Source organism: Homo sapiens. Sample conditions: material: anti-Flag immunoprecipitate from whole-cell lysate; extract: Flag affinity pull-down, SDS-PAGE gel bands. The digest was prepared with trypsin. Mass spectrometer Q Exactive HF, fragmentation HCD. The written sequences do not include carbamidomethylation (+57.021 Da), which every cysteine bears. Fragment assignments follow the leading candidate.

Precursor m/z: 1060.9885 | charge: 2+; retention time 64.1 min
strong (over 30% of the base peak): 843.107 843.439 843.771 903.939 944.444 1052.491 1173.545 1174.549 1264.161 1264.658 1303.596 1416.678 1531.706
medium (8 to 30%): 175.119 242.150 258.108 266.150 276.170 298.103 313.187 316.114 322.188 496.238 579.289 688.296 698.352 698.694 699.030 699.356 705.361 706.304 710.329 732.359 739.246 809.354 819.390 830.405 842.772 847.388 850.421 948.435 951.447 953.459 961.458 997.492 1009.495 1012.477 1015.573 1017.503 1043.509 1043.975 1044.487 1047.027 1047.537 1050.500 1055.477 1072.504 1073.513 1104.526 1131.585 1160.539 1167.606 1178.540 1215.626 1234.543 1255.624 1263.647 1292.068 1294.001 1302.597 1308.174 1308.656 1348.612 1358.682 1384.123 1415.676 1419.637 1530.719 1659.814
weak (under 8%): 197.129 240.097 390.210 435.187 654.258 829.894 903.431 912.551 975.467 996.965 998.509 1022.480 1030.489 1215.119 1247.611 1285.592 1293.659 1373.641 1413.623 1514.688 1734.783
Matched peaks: y1+ +R (175.12) | y2+ +F (322.19) | y4+ +QE (579.29) | y5+ +M (710.33) | y6+ +H (847.39) | y7+ +P (944.44) | y8+ +Q (1072.50) | y9+ +T (1173.55) | y10+ +E (1302.60) | y11+ +L (1415.68) | y12+ +D (1530.72) | y13++ +K (829.89) | y14++ +F (903.43) | b3+ +EAD (316.11) | b6+ +FKD (706.30) | b7+ +L (819.39) | b8+ +E (948.44) | y8-NH3+ (1055.48) | b3-H2O+ (298.10) | b6-H2O+ (688.30) | precursor-NH3++ (1052.49) | y9+ M+1 (1174.55)
Best match: EADFKDLETQPHMQEFR (prob. 99%)
Modified residues: none | Formula: C92H137N25O31S | Calculated mass: 2119.9633 Da | Species: Homo sapiens | Precursor neutral mass: 2119.962 Da